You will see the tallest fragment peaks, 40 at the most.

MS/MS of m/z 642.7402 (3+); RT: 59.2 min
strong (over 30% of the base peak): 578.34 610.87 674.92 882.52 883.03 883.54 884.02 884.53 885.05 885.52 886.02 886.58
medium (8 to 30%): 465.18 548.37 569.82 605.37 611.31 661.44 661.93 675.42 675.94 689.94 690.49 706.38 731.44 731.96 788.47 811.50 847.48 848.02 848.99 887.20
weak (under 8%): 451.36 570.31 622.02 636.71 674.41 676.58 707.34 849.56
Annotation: 451.36 y1; 548.37 y2; 605.37 y3; 706.38 y4; 569.82 y5^2; 674.92 y7^2; 731.96 y8^2; 465.18 b1; 578.34 b2; 788.47 b4; 610.87 b5^2; 661.44 b6^2; 689.94 b7^2; 636.71 p-H2O^3; 707.34 y4 isotope
Call: [+304.2071]-C[+57.0215]IPIK[+304.2071]TGPK[+304.2071] (99%)
Molecular formula: C69[13C]21H155N15[15N]6O21S
Calculated monoisotopic mass: 1925.1954 Da
Error: +1.8 ppm
Intensity explained: 30%
Stretches of unproven order: P3-I4

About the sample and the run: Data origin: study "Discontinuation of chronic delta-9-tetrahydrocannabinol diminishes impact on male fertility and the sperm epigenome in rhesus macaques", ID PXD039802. Origin (species): Macaca mulatta. Experimental condition: run type: fraction series; material: seminal fluid; mixed conditions: pre-THC, moderate THC, heavy THC and post-discontinuation samples plus pooled reference. Peptides were produced with trypsin as the protease. The mass spectrometer was Orbitrap Fusion. The fragment scans are low resolution (about ±0.5 m/z).